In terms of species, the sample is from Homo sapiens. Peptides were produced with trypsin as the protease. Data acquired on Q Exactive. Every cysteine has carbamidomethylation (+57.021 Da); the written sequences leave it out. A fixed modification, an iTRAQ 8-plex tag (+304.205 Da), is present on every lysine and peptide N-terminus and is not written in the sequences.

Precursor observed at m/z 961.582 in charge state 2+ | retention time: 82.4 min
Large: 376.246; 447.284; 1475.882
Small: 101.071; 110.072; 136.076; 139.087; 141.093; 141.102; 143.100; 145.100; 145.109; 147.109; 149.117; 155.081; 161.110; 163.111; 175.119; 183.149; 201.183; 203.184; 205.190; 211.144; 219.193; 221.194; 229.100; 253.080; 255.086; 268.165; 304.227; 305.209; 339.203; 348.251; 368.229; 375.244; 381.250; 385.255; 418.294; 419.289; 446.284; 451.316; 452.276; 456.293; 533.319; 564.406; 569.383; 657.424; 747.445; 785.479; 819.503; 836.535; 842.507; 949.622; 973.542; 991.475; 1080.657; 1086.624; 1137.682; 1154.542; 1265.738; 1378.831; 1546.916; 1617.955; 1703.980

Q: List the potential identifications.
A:
* AAPLQGMLPGLLAPLR 0.99

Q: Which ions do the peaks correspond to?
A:
y1 175.119
y3 385.255
y4 456.293
y5 569.383
y8 836.535
y9 949.622
y10 1080.657
y11 1137.682
y12 1265.738
y13 1378.831
y14 1475.882
y15 1546.916
b1 376.246
b2 447.284
b4 657.424
b5 785.479
b6 842.507
b7 973.542
b8 1086.624
y3-NH3 368.229
y8-NH3 819.503
b14-NH3 1617.955
a1 348.251
a2 419.289
PG internal 155.081
PL-CO internal 183.149
PL internal 211.144
LPG internal 268.165
PLQ internal 339.203
LPGL internal 381.250
Q immonium 101.071

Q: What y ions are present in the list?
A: y1, y3, y4, y5, y8, y9, y10, y11, y12, y13, y14 and y15.

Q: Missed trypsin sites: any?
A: Missed sites: 0.

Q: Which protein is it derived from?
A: Collagen alpha-3(VI) chain (COL6A3, P12111), residues 610 to 625.

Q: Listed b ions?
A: b1, b2, b4, b5, b6, b7 and b8.